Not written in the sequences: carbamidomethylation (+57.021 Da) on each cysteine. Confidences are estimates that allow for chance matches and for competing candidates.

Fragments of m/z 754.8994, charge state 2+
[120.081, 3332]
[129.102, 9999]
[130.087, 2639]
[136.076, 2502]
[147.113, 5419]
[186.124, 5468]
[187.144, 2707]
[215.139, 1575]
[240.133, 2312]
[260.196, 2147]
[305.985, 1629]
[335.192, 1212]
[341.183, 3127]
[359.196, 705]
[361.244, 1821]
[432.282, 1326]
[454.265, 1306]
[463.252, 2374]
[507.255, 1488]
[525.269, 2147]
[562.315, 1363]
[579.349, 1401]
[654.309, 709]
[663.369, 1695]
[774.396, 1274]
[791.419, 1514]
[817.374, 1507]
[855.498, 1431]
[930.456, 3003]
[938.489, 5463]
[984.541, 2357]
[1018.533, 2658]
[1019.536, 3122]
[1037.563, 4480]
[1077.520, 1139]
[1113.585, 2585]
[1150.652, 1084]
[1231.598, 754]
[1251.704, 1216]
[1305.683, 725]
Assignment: (pyro)-QVGKEEYIFATIK 0.90
Modifications: cyclisation to pyroglutamate on the N-terminus | Theoretical neutral mass: 1507.7922 Da | Mass error: -5.3 ppm | Share of listed intensity explained: 63% | Backbone bonds with an ion: 9 of 12 | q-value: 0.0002 | Protein match: Glycine--tRNA ligase beta subunit (glyS, Q182B8) | Protein positions: 108-120 | Observed mass: 1507.784 Da
Ions assigned: 120.081: Imm-F, 129.102: y1-H2O, 130.087: y1-NH3, 136.076: Imm-Y, 147.113: y1, 186.124: internal-GK, 187.144: internal-TI-CO, 215.139: internal-TI, 240.133: a3, 260.196: y2, 361.244: y3, 432.282: y4, 507.255: b5-H2O, 525.269: b5, 579.349: y5, 654.309: b6, 817.374: b7, 855.498: y7, 930.456: b8, 984.541: y8, 1077.520: b9, 1113.585: y9, 1231.598: b11-H2O

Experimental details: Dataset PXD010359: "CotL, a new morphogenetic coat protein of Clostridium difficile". The origin of the sample is Clostridioides difficile 630. Proteolysis: trypsin. The fragmentation method was HCD, and the measurements were made on Q Exactive HF.